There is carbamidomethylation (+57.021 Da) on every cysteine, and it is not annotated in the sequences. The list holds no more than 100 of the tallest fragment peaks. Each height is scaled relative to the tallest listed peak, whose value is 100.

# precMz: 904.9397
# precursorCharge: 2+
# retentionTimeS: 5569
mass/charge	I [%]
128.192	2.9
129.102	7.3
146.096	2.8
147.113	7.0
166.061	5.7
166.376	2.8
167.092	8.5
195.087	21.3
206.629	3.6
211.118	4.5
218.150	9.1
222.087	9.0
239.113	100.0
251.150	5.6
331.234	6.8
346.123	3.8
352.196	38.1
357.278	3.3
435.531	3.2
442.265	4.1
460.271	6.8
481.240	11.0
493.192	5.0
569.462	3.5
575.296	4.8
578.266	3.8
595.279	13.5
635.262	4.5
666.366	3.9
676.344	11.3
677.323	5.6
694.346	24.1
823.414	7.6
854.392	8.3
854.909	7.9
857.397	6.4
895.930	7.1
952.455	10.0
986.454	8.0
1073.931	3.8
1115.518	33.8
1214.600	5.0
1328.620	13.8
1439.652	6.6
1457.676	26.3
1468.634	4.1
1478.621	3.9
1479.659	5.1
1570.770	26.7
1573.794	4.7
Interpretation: THIENVYEFTDELAK
Estimated probability: 99%
Molecular formula: C81H121N19O28 | Theoretical neutral mass: 1807.8628 Da | Precursor error: +1.1 ppm | Cleavages seen: 13 of 14 | Species: Bacillus atrophaeus
Explained peaks: 147.113 y(1), 218.150 y(2), 331.234 y(3), 460.271 y(4), 575.296 y(5), 676.344 y(6), 823.414 y(7), 952.455 y(8), 1115.518 y(9), 1214.600 y(10), 1328.620 y(11), 1457.676 y(12), 1570.770 y(13), 239.113 b(2), 352.196 b(3), 481.240 b(4), 595.279 b(5), 694.346 b(6), 857.397 b(7), 986.454 b(8), 1478.621 b(12), 129.102 y(1)-H2O, 442.265 y(4)-H2O, 1439.652 y(12)-H2O, 578.266 b(5)-NH3, 677.323 b(6)-NH3, 211.118 a(2), 895.930 parent-H2O++, 251.150 int(HI), 346.123 int(TDE), 493.192 int(EFTD)

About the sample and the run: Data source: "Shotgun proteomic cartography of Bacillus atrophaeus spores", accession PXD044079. The sample material stems from Bacillus atrophaeus ATCC 9372. The sample: strain: ATCC 9372; material: spores; extract: SDS-PAGE single band, trypsin digest. The proteins underwent trypsin digestion. Instrument | Q Exactive HF.